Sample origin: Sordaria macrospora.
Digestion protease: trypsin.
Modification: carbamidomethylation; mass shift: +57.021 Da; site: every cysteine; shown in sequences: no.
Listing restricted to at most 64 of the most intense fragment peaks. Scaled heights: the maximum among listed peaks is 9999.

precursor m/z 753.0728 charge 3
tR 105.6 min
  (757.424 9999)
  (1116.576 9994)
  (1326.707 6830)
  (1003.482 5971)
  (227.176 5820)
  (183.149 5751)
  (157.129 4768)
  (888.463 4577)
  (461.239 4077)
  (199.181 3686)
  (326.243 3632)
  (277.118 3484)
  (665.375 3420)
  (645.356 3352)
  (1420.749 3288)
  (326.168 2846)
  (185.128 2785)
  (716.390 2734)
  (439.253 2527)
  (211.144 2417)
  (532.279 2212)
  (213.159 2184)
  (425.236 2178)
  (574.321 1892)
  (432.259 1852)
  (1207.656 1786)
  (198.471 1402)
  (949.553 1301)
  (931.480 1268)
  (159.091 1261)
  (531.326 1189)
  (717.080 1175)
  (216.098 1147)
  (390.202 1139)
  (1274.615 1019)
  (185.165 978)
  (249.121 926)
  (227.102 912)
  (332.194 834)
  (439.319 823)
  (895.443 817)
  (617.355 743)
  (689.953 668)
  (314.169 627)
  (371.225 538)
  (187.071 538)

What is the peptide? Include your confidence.
AIFELAASQPILDMPEVVWK
P(correct): 99%
Runners-up: none

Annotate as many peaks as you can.
159.091 immonium W, 183.149 int PI-CO, 185.128 b2, 199.181 int IL-CO, 211.144 int PI, 216.098 int SQ, 227.102 int PE, 227.176 int IL, 249.121 int FE-CO, 277.118 int FE, 314.169 int ELA, 326.168 int PEV, 332.194 b3, 390.202 int IFE, 425.236 int PEVV, 432.259 y3, 439.253 int PILD, 461.239 b4, 531.326 y4, 574.321 b5, 645.356 b6, 716.390 b7, 757.424 y6, 888.463 y7, 931.480 b9, 1003.482 y8, 1116.576 y9, 1326.707 y11

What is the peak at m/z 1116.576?
m/z: 1116.576 | Ion: y9 | Description: the last 9 residues (LDMPEVVWK), charge 1+

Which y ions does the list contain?
y3, y4, y6, y7, y8, y9 and y11.

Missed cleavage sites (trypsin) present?
Missed cleavages: none.

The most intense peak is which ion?
At m/z 757.424: y6, corresponding to the last 6 residues (PEVVWK), charge 1+.